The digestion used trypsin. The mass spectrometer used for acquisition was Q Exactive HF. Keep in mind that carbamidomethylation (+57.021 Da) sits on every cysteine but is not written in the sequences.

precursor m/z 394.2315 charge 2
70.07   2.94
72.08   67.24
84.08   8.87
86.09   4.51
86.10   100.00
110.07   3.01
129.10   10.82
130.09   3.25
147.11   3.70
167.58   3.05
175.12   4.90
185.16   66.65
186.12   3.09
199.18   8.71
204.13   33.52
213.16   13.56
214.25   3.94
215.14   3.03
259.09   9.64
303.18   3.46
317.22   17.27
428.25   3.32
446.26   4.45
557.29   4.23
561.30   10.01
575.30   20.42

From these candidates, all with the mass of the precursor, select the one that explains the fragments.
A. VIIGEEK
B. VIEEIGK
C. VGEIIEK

VIEEIGK, labeled B.

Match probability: 99%
Interpreted peaks: 72.08: imm(V) | 84.08: imm(K-NH3) | 86.10: imm(L/I) | 129.10: y1-H2O | 130.09: y1-NH3 | 147.11: y1 | 185.16: a2 | 186.12: y2-H2O | 204.13: y2 | 213.16: b2 | 259.09: int EE | 317.22: y3 | 428.25: y4-H2O | 446.26: y4 | 557.29: y5-H2O | 575.30: y5